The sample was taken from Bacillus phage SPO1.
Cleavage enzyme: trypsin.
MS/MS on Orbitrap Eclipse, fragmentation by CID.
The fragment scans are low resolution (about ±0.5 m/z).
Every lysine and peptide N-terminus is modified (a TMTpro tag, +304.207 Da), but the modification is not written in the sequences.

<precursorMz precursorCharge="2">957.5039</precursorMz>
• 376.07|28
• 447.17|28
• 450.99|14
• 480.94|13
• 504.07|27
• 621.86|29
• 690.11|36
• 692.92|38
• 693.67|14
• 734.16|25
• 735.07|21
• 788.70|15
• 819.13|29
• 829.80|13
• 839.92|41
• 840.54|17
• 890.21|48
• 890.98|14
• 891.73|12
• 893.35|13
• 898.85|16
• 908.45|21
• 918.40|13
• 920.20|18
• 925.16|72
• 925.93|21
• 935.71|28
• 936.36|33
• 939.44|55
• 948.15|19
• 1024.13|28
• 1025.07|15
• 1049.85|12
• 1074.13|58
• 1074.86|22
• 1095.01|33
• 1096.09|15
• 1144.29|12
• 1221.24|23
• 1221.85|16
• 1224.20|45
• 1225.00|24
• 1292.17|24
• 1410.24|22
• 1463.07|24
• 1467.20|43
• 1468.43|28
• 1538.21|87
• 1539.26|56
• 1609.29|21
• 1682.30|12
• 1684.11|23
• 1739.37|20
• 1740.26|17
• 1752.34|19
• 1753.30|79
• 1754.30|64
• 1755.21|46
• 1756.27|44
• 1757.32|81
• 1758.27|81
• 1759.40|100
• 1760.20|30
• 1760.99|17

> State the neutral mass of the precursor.
1912.993 Da [(m/z − 1.00728) × 2].

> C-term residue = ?
The residue is arginine (R).

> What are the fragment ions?
ion	m/z
b9	1074.13
b7	890.21
y11	1224.20
y6	692.92
b5	690.11
y5	621.86
b6	819.13
b2	447.17
b1	376.07
y9	1024.13
b3	504.07
y14++	734.16
b10	1221.24
y13	1410.24
prec-H2O++	948.15
y9 13C	1025.07
y3	450.99

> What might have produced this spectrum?
AAGGEEAALFAGNLYR, very high